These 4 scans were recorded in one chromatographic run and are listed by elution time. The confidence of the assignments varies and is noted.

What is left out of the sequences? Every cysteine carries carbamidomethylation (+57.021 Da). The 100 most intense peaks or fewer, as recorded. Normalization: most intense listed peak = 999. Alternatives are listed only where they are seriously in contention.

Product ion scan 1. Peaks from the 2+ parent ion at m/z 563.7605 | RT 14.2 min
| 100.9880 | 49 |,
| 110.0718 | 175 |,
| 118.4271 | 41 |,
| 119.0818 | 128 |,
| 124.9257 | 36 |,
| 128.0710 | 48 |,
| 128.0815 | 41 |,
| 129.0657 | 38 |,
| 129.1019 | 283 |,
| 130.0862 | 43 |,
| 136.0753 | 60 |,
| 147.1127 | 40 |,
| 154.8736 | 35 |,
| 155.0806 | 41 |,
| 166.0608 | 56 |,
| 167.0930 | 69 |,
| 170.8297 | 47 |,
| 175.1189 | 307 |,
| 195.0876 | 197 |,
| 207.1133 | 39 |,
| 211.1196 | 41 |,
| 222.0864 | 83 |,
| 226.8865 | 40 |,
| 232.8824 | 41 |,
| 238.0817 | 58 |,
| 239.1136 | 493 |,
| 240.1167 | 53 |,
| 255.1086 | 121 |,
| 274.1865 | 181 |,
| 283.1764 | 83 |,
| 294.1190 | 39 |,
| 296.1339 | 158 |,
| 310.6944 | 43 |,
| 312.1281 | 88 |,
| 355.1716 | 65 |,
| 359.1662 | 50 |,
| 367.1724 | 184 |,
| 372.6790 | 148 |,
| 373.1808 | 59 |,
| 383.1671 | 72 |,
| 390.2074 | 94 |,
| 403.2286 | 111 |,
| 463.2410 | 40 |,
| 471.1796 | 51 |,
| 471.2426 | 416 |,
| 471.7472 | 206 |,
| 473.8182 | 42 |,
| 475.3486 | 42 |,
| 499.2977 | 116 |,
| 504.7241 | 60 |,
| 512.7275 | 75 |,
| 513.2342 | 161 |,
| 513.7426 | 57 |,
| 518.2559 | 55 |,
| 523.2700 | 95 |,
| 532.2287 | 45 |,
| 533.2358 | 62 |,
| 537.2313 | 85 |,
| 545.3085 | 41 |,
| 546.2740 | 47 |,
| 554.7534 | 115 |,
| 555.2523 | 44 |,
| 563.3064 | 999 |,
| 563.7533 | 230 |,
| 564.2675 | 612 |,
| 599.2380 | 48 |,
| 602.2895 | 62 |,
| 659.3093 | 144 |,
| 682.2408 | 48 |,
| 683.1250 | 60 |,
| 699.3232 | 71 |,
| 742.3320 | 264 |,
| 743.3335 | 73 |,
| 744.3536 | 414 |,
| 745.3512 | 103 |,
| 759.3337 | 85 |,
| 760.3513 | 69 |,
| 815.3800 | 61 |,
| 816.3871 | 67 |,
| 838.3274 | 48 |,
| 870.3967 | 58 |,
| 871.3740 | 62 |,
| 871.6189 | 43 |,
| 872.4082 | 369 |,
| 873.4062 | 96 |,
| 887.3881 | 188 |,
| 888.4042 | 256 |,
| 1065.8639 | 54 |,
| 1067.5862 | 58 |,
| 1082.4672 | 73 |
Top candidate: TH(ox)GAPEDEVR
Confidence: 40%
Peak assignments:
  110.0718 H immonium
  175.1189 y1
  255.1086 b2
  274.1865 y2
  294.1190 b3-H2O
  312.1281 b3
  355.1716 a4
  372.6790 y6²⁺
  373.1808 y6²⁺ iso1
  383.1671 b4
  403.2286 y3
  504.7241 y9-NH3²⁺
  513.2342 y9²⁺
  518.2559 y4
  554.7534 p-H2O²⁺
  555.2523 p-H2O²⁺ iso1
  744.3536 y6
  745.3512 y6 iso1
  815.3800 y7
  872.4082 y8
  873.4062 y8 iso1

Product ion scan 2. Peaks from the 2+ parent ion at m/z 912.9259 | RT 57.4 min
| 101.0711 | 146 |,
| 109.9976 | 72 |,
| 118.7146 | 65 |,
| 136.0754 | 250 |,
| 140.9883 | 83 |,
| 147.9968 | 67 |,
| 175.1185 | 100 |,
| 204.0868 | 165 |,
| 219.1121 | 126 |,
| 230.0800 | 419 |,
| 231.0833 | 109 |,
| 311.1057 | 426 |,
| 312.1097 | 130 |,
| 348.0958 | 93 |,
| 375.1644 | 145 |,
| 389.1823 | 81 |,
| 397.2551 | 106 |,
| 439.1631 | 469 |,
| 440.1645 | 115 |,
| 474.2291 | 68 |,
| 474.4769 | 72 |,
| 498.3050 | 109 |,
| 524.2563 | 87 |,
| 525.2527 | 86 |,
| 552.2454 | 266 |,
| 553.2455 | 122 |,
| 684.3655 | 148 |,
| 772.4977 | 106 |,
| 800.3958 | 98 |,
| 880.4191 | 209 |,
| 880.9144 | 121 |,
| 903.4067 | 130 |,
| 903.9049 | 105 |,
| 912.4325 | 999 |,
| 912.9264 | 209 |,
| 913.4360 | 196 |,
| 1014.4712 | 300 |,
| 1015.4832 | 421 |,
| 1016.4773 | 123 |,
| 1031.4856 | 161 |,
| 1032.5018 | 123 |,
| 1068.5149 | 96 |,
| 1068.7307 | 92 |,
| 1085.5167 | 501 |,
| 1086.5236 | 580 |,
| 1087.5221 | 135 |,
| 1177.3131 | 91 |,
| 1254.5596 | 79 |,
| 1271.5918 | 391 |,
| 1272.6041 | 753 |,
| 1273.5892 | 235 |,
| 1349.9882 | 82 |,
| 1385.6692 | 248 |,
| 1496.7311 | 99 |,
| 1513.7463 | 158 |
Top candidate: YM(ox)QLWASQDGETHIK at M+2
Confidence: 99%
Peak assignments:
  101.0711 Q immonium
  136.0754 Y immonium
  311.1057 b2
  312.1097 b2 iso1
  375.1644 b3-CH4SO
  389.1823 int(M(ox)QL)
  397.2551 y3
  439.1631 b3
  440.1645 b3 iso1
  498.3050 y4
  552.2454 b4
  553.2455 b4 iso1
  684.3655 y6
  903.4067 p-NH3²⁺
  903.9049 p-NH3²⁺ iso1
  1014.4712 y9
  1015.4832 y9 iso1
  1085.5167 y10
  1086.5236 y10 iso1
  1087.5221 y10 iso2
  1254.5596 y11-NH3
  1271.5918 y11
  1272.6041 y11 iso1

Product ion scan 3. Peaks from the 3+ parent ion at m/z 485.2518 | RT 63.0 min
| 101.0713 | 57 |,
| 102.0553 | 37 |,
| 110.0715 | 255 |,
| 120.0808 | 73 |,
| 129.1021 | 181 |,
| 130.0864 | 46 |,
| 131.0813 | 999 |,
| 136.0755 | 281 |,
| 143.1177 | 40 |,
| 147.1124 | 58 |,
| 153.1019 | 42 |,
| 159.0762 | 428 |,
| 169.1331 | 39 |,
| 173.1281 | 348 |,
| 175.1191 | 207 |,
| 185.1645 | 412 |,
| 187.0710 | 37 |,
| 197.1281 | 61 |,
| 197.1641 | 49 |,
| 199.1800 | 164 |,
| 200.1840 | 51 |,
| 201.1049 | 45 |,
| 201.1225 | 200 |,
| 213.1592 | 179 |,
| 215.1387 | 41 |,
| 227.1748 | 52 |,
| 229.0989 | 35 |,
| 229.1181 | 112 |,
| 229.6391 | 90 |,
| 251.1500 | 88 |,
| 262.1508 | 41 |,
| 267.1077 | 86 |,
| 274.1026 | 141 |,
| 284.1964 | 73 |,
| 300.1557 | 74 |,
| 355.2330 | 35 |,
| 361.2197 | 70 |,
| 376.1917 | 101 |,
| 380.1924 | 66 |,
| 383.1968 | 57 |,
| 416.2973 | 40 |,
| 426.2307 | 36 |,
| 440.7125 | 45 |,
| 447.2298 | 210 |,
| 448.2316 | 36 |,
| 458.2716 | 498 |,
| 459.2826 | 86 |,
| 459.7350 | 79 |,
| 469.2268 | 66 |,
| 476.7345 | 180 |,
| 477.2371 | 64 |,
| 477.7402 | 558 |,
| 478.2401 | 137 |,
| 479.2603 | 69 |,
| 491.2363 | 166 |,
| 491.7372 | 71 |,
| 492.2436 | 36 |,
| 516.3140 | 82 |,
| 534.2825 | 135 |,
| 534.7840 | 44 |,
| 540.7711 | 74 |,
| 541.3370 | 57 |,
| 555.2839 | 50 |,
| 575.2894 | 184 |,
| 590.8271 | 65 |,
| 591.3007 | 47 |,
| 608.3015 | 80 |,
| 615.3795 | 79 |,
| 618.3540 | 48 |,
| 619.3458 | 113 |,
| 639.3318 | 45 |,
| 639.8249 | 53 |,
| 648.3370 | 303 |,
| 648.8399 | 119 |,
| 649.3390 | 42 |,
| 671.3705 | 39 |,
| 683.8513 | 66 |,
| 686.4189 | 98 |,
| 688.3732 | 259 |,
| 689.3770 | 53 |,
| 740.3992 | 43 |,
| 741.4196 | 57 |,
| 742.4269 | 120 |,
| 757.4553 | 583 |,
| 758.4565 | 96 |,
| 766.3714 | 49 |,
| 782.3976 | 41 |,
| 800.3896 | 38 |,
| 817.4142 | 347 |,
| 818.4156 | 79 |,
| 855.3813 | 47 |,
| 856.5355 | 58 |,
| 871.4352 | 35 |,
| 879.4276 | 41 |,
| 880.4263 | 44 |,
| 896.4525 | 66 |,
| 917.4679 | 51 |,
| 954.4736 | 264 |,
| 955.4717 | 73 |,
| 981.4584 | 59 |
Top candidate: SADLIHELQASNR
Confidence: 99%
Peak assignments:
  101.0713 Q immonium
  102.0553 E immonium
  110.0715 H immonium
  131.0813 a2
  159.0762 b2
  175.1191 y1
  187.0710 int(AD)
  199.1800 int(LI-CO)
  200.1840 int(LI-CO) iso1
  201.1225 int(DL-CO)
  227.1748 int(LI)
  229.1181 int(DL)
  251.1500 int(IH)
  267.1077 int(HE)
  274.1026 b3
  300.1557 int(ADL)
  376.1917 y3
  380.1924 int(IHE)
  447.2298 y4
  448.2316 y4 iso1
  469.2268 y8-NH3²⁺
  477.7402 y8²⁺
  478.2401 y8²⁺ iso1
  479.2603 int(DLIH)
  534.2825 y9²⁺
  534.7840 y9²⁺ iso1
  575.2894 y5
  590.8271 y10²⁺
  639.3318 y11-H2O²⁺
  639.8249 y11-NH3²⁺
  648.3370 y11²⁺
  648.8399 y11²⁺ iso1
  649.3390 y11²⁺ iso2
  683.8513 y12²⁺
  688.3732 y6
  689.3770 y6 iso1
  766.3714 b7
  800.3896 y7-NH3
  817.4142 y7
  818.4156 y7 iso1
  954.4736 y8
  955.4717 y8 iso1

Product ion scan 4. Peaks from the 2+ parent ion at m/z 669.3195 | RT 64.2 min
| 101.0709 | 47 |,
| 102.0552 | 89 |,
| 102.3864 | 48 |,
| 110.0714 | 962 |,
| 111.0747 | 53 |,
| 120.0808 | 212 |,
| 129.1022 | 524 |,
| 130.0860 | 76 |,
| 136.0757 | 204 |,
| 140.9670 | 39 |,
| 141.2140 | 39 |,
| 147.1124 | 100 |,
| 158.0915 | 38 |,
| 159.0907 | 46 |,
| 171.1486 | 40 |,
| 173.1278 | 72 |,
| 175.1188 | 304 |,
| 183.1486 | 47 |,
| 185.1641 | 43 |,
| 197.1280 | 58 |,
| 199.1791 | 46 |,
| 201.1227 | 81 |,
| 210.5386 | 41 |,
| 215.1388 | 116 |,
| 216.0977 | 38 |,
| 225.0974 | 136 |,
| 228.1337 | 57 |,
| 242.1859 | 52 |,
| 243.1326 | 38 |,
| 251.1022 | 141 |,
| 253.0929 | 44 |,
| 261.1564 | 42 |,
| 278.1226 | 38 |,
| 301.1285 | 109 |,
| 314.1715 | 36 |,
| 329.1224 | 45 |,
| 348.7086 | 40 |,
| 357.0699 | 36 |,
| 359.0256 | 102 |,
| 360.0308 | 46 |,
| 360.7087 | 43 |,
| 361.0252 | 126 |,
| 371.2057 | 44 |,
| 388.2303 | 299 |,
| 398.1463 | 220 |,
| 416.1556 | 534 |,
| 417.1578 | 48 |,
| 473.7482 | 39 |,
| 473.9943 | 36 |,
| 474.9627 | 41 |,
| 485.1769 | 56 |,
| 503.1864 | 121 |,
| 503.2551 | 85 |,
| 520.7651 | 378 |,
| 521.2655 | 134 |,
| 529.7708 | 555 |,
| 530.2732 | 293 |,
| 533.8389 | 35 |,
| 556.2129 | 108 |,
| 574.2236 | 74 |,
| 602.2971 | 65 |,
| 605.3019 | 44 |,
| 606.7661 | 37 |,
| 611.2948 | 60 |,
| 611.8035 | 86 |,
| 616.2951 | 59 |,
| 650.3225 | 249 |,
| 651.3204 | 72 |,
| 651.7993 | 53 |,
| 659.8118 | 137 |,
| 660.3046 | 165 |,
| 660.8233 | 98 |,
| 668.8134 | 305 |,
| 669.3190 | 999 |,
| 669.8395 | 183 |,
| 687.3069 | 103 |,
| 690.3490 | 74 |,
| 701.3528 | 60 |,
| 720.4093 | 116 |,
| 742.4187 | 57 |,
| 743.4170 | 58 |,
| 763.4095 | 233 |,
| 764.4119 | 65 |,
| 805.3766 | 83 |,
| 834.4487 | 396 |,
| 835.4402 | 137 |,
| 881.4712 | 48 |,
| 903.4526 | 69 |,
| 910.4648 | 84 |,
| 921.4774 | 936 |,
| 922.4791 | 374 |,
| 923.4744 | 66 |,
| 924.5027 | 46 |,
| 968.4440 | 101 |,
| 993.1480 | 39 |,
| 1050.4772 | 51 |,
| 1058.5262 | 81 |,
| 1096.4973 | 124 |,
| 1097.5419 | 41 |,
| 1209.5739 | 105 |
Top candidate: DYHSALFDVNR at M+1
Confidence: 99%
Peak assignments:
  110.0714 H immonium
  111.0747 H immonium iso1
  120.0808 F immonium
  136.0757 Y immonium
  158.0915 y1-NH3
  175.1188 y1
  225.0974 int(HS)
  251.1022 a2
  261.1564 int(LF)
  301.1285 int(YH)
  371.2057 y3-NH3
  388.2303 y3
  398.1463 b3-H2O
  416.1556 b3
  417.1578 b3 iso1
  485.1769 b4-H2O
  503.1864 b4
  503.2551 y4
  520.7651 y9-H2O²⁺
  521.2655 y9-H2O²⁺ iso1
  529.7708 y9²⁺
  530.2732 y9²⁺ iso1
  556.2129 b5-H2O
  574.2236 b5
  602.2971 y10-H2O²⁺
  611.2948 y10²⁺
  650.3225 y5
  651.3204 y5 iso1
  659.8118 p-H2O²⁺
  660.3046 p-NH3²⁺
  668.8134 p²⁺
  669.3190 p²⁺ iso1
  687.3069 b6
  763.4095 y6
  764.4119 y6 iso1
  834.4487 y7
  921.4774 y8
  922.4791 y8 iso1
  923.4744 y8 iso2
  1058.5262 y9

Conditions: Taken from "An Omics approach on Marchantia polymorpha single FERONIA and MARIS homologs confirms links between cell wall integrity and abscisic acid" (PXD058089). Species of origin: Marchantia polymorpha. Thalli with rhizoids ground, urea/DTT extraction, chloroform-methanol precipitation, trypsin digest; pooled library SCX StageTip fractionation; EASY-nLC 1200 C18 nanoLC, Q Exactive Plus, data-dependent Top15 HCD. Conditions of this sample: run type: fraction series; material: thallus with rhizoids; pooled conditions: Tak-1, Tak-2, Mpfer-1, Mpmri-1; extract: strong cation exchange fractionation; fraction: SCX fraction 8. The protease here was trypsin. Spectra were recorded on Q Exactive Plus using HCD fragmentation.